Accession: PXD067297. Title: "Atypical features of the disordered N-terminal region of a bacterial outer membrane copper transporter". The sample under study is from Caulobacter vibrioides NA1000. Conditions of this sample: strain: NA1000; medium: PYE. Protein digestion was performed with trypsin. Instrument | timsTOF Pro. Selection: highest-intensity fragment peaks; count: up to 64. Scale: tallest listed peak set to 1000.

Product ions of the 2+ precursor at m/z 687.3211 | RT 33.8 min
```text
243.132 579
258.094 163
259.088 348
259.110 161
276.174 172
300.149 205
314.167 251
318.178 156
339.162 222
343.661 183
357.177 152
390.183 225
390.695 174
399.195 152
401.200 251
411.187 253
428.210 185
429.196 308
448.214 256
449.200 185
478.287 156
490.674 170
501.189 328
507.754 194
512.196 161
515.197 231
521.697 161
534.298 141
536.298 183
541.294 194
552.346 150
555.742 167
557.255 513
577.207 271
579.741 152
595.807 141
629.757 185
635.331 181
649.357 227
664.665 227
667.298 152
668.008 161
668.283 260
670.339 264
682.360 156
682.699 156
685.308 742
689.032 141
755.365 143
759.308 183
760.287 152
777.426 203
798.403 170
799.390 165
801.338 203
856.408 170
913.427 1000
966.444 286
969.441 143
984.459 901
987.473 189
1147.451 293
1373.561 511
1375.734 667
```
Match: ALDQEQLDALEE [almost certain]
Chemical formula: C57H92N14O25
Calculated monoisotopic mass: 1372.6358 Da
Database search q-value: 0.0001
From protein: Signal recognition particle receptor FtsY (ftsY, A0A0H3CEE0)
Residues: 38-49
Species: Caulobacter vibrioides
Termini: one end was not made by the enzyme
Fragment assignments:
```text
243.132 579 [?]
258.094 163 [?]
259.088 348 [y2-H2O]
259.110 161 [?]
276.174 172 [?]
300.149 205 [?]
314.167 251 [internal-ALE]
318.178 156 [?]
339.162 222 [?]
343.661 183 [?]
357.177 152 [internal-LDQ]
390.183 225 [y3]
390.695 174 [?]
399.195 152 [?]
401.200 251 [?]
411.187 253 [b4-NH3]
428.210 185 [b4]
429.196 308 [internal-DALE]
448.214 256 [?]
449.200 185 [?]
478.287 156 [?]
490.674 170 [?]
501.189 328 [internal-DQEQ]
507.754 194 [?]
512.196 161 [?]
515.197 231 [?]
521.697 161 [?]
534.298 141 [?]
536.298 183 [?]
541.294 194 [?]
552.346 150 [?]
555.742 167 [?]
557.255 513 [b5]
577.207 271 [?]
579.741 152 [?]
595.807 141 [?]
629.757 185 [?]
635.331 181 [?]
649.357 227 [?]
664.665 227 [?]
667.298 152 [b6-H2O]
668.008 161 [?]
668.283 260 [b6-NH3]
670.339 264 [?]
682.360 156 [?]
682.699 156 [?]
685.308 742 [b6]
689.032 141 [?]
755.365 143 [?]
759.308 183 [?]
760.287 152 [?]
777.426 203 [?]
798.403 170 [b7]
799.390 165 [y7-H2O]
801.338 203 [?]
856.408 170 [?]
913.427 1000 [b8]
966.444 286 [b9-H2O]
969.441 143 [?]
984.459 901 [b9]
987.473 189 [?]
1147.451 293 [?]
1373.561 511 [?]
1375.734 667 [?]
```